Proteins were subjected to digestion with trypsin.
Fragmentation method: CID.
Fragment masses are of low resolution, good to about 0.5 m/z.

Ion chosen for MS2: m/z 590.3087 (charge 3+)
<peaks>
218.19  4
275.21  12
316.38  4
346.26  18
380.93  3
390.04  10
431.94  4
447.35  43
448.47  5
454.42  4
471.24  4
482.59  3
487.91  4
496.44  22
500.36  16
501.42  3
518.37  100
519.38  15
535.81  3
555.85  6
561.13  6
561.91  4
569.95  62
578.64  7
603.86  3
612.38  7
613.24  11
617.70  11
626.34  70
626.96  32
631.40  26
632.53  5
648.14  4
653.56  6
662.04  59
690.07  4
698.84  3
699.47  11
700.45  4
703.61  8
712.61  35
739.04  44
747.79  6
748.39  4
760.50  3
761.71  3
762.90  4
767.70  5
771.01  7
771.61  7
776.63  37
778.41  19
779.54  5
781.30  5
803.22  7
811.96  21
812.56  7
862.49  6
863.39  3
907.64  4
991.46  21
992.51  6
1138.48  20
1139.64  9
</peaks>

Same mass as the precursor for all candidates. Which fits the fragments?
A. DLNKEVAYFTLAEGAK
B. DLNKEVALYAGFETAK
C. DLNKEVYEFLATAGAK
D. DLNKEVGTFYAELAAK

C. Count the b and y ions that match: 11 for A, 9 for B, 27 for C and 7 for D.

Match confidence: very high
Labelled peaks: 218.19 [y(2)] | 275.21 [y(3)] | 346.26 [y(4)] | 447.35 [y(5)] | 518.37 [y(6)] | 631.40 [y(7)] | 778.41 [y(8)] | 390.04 [y(8)^2] | 907.64 [y(9)] | 454.42 [y(9)^2] | 535.81 [y(10)^2] | 771.01 [y(14)^2] | 471.24 [b(4)] | 699.47 [b(6)] | 862.49 [b(7)] | 991.46 [b(8)] | 496.44 [b(8)^2] | 1138.48 [b(9)] | 569.95 [b(9)^2] | 626.34 [b(10)^2] | 662.04 [b(11)^2] | 712.61 [b(12)^2] | 776.63 [b(14)^2] | 811.96 [b(15)^2] | 500.36 [y(6)-H2O] | 760.50 [y(8)-H2O] | 739.04 [b(13)-H2O^2] | 617.70 [b(10)-H2O^2 or b(10)-NH3^2] | 448.47 [y(5) M+1] | 501.42 [y(6)-H2O M+1] | 519.38 [y(6) M+1] | 632.53 [y(7) M+1] | 700.45 [b(6) M+1] | 779.54 [y(8) M+1] | 863.39 [b(7) M+1] | 992.51 [b(8) M+1] | 1139.64 [b(9) M+1]